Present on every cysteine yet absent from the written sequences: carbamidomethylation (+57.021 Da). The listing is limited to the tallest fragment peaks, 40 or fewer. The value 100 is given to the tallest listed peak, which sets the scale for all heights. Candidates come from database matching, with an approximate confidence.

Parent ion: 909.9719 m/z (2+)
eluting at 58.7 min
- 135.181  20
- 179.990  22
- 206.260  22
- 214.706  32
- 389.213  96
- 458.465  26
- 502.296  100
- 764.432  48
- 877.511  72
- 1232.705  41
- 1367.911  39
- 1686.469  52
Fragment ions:
502.30: y5
389.21: y4
877.51: y8
764.43: y7
1232.71: y11
Potential peptides:
1) GEGNQTQNIIYVIGGQK | 0.90
Calculated mass: 1817.9272 Da
Share of listed intensity explained: 63%
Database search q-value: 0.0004
Source protein: Uncharacterized protein (GSPATT00020027001, A0DTH9)
Position in protein: 305-321
Taxon: Paramecium tetraurelia
Order taken from the database: G1-T6, Q7-I9, Y11-V12, G14-K17

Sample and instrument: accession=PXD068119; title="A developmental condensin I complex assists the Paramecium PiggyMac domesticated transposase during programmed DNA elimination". The sample comes from Paramecium tetraurelia. Enzyme used for proteolysis: trypsin. Measurements were performed with timsTOF Pro 2 as the instrument.